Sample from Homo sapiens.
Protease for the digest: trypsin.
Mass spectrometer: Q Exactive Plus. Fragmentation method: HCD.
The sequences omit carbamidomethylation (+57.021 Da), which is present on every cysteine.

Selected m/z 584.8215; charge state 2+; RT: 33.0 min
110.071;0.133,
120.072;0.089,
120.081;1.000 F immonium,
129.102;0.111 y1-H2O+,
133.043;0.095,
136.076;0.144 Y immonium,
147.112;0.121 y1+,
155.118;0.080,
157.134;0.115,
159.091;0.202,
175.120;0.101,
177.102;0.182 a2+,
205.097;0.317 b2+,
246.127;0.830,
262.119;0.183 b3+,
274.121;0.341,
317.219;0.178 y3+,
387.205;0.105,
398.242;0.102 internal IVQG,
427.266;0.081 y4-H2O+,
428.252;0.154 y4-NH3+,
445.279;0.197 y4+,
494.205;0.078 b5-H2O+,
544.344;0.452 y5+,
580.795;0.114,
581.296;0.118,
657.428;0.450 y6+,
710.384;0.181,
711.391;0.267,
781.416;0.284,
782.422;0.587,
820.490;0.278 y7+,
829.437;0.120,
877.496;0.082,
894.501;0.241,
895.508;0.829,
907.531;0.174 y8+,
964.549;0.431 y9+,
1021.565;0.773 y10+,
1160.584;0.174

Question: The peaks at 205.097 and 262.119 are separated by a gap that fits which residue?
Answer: Here the gap is 57.022, a match for glycine (G) with its residue mass of 57.021.

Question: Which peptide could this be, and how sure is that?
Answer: FGGSYIVQGLK [almost certain]

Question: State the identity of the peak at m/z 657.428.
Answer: m/z 657.428 is assigned as y6+, that is, the last 6 residues (IVQGLK), charge 1+.

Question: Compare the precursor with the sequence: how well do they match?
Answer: The error is -0.3 ppm, given a calculated m/z of 584.8217.